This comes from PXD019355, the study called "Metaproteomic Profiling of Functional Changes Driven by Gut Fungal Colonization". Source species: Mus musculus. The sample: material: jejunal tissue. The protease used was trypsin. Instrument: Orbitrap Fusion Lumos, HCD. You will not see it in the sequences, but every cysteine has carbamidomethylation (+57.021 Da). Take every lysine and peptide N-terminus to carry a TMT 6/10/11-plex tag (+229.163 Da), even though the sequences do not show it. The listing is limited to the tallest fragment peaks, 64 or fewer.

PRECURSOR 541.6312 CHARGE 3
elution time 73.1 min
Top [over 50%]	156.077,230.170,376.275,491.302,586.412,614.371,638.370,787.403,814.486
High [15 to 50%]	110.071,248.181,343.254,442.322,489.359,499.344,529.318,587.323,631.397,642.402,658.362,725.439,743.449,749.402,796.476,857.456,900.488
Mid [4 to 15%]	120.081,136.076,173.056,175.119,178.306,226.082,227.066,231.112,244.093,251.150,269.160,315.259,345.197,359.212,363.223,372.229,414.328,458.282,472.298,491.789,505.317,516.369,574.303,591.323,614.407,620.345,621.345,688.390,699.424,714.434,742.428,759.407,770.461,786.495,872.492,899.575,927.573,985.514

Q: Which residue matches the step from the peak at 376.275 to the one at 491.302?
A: A difference of 115.027 is observed; it matches aspartate (D), residue mass 115.027.

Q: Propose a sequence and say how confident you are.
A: LVGDQDQFDK (prob. 99%)

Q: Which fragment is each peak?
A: 120.08 [imm. F] | 230.17 [cleaved tag] | 315.26 [a(1)] | 343.25 [b(1)] | 376.28 [y(1)] | 414.33 [a(2)] | 442.32 [b(2)] | 491.30 [y(2)] | 499.34 [b(3)] | 614.37 [b(4)] | 621.35 [y(3)-NH3] | 638.37 [y(3)] | 714.43 [a(5)] | 742.43 [b(5)] | 749.40 [y(4)-NH3] | 857.46 [b(6)] | 985.51 [b(7)]

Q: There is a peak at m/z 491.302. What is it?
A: Ion y(2) is the peak at m/z 491.302: the last 2 residues (DK), charge 1+.